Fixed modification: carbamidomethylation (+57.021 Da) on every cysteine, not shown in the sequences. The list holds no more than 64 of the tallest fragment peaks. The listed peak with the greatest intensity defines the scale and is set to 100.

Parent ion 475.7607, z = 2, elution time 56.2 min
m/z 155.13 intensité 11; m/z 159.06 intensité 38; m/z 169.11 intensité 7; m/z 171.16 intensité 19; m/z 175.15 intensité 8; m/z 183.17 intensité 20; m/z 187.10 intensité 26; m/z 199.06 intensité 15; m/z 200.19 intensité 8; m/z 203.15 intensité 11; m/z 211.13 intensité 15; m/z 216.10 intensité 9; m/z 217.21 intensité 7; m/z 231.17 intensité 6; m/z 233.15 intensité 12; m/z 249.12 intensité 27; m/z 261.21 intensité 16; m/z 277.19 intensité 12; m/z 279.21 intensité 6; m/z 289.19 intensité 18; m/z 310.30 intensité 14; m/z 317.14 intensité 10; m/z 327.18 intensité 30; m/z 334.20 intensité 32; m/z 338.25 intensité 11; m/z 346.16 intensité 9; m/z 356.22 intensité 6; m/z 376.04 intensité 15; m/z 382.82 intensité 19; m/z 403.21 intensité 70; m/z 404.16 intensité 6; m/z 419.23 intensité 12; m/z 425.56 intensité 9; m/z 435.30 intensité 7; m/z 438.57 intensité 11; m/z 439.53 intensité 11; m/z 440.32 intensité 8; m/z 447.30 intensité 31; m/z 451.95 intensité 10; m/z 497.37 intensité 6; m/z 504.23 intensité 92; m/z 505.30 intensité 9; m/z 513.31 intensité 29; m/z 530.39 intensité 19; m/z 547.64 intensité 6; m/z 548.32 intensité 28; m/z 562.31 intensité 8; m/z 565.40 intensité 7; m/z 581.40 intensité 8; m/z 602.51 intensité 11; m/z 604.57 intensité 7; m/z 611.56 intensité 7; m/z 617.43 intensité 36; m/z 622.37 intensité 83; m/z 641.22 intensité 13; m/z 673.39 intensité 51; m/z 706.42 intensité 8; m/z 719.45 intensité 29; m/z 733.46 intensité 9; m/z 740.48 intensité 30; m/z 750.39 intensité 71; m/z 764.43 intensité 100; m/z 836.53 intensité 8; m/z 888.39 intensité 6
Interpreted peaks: y1 = 175.15; y2 = 289.19; y3 = 346.16; y4 = 403.21; y5 = 504.23; y6 = 617.43; y7 = 764.43; y7^2+ = 382.82; b2 = 187.10; b3 = 334.20; b4 = 447.30; b5 = 548.32; b2-H2O = 169.11; b5-H2O = 530.39; a2 = 159.06; y4 13C = 404.16; y5 13C = 505.30
Proposed sequence: SVFITGGNR (99%)
Calculated monoisotopic mass: 949.4981 Da
Explained intensity: 42%
Bond coverage: 7 of 8
Protein match: Short chain dehydrogenase family protein (CGC20_0405, A0A3Q8IIU6)
Location: 3-11
Order not shown by the fragments: S1-V2

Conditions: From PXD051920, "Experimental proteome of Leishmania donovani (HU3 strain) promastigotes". Taxonomy: Leishmania donovani. Deep proteome profiling of Leishmania donovani HU3 promastigotes used for proteogenomic re-annotation of the genome, including new protein-coding genes, N-terminal extensions and post-translational modifications. A single cultured sample was digested by different procedures (S-Trap or in-gel, trypsin or chymotrypsin) and analysed by LC-MS/MS; there are no experimental groups. The sample: strain: HU3; material: promastigote cells; time: mid-logarithmic growth phase; medium: RPMI with 10% fetal bovine serum and hemin. The peptides result from digestion with trypsin. Data acquired on LTQ Orbitrap Velos. MS2 resolution: low (0.5 m/z tolerance).